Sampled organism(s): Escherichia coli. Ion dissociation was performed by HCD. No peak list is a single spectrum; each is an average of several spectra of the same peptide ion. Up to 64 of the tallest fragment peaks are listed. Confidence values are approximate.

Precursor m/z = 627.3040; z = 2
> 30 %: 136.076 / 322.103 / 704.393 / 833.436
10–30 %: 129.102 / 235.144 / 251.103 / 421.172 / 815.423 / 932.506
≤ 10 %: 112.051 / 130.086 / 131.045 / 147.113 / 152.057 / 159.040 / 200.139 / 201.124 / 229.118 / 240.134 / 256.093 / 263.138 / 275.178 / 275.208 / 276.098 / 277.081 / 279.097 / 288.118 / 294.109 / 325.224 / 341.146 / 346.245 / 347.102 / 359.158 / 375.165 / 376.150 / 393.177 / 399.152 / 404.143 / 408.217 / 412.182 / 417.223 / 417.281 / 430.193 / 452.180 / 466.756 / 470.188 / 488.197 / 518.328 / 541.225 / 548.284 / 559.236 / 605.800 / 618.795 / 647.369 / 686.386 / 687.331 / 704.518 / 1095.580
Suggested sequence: (carb)-DYVEGETAAKK
Chance of being right: 99%
PTMs: carbamylation on the N-terminus
Calculated monoisotopic mass: 1252.5935 Da
Cleavages seen: 10 of 10
Species: Escherichia coli
Order not shown by the fragments: none
Peak identities: y1-H2O 129.102 | y1-NH3 130.086 | a1 131.045 | immonium Y 136.076 | y1 147.113 | b1 159.040 | int. AK 200.139 | int. VE-CO 201.124 | int. VE 229.118 | int. YV-CO 235.144 | int. YV 263.138 | y2 275.208 | int. GET 288.118 | a2 294.109 | b2 322.103 | y3 346.245 | int. GETA 359.158 | a3 393.177 | y8-H2O 2+ 408.217 | y8 2+ 417.223 | y4 417.281 | b3 421.172 | y9 2+ 466.756 | y5 518.328 | y10 2+ 548.284 | p-NH3 2+ 618.795 | y6 647.369 | y7-H2O 686.386 | y7 704.393 | y8-H2O 815.423 | y8 833.436 | y9 932.506